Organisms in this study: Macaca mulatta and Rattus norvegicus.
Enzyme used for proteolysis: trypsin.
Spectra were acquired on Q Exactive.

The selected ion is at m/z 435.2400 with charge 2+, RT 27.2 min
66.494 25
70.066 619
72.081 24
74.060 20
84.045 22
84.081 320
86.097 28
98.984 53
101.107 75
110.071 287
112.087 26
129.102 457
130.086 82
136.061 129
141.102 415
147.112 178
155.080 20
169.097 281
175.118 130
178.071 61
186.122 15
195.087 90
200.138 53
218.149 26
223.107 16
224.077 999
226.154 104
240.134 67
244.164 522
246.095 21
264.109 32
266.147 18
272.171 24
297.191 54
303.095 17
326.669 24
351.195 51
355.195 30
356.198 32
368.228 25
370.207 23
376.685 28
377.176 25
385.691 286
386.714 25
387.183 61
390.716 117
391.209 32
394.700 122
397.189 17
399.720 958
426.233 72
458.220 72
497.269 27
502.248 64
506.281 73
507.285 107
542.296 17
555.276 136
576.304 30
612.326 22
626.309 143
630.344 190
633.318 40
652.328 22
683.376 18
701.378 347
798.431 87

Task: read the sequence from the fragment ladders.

Precursor: m/z 435.2400; charge: 2+; neutral mass: 868.465 Da.

y ions read from the C-terminal end; the starting point is water plus a proton (19.018):
y1 147.112: +128.094 = K
y2 244.164: +97.052 = P
y4 502.248: +258.084 = tentatively E + E
y5 630.344: +128.096 = K
y6 701.378: +71.034 = A
y7 798.431: +97.053 = P
From the final y ion to the whole peptide (MH+): 71.04 = A

b ladder (N-terminus first), start = proton (1.007):
b2 169.097: +168.090 = a gap, perhaps A + P
b3 240.134: +71.037 = A
b4 368.228: +128.094 = K
b5 497.269: +129.041 = E
b6 626.309: +129.040 = E
Gap from the last b ion to MH+ - H2O: 225.15 = a gap, perhaps K + P

APAKEEPK, calculated mass 868.465 Da, is the peptide that was matched.

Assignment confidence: 99%
Peak assignments: 70.066 is Imm-P, 84.045 is Imm-E-H2O, 84.081 is Imm-K-NH3, 101.107 is Imm-K, 129.102 is y1-H2O, 130.086 is y1-NH3, 141.102 is a2, 147.112 is y1, 169.097 is b2, 200.138 is internal AK, 226.154 is y2-H2O, 240.134 is b3, 244.164 is y2, 297.191 is internal PAK, 351.195 is y6^2, 355.195 is y3-H2O, 368.228 is b4, 387.183 is internal KEE, 390.716 is y7-H2O^2, 391.209 is y7-NH3^2, 399.720 is y7^2, 426.233 is precursor-H2O^2, 458.220 is internal AKEE, 497.269 is b5, 502.248 is y4, 555.276 is internal PAKEE, 612.326 is y5-H2O, 626.309 is b6, 630.344 is y5, 652.328 is internal PAKEEP, 683.376 is y6-H2O, 701.378 is y6, 798.431 is y7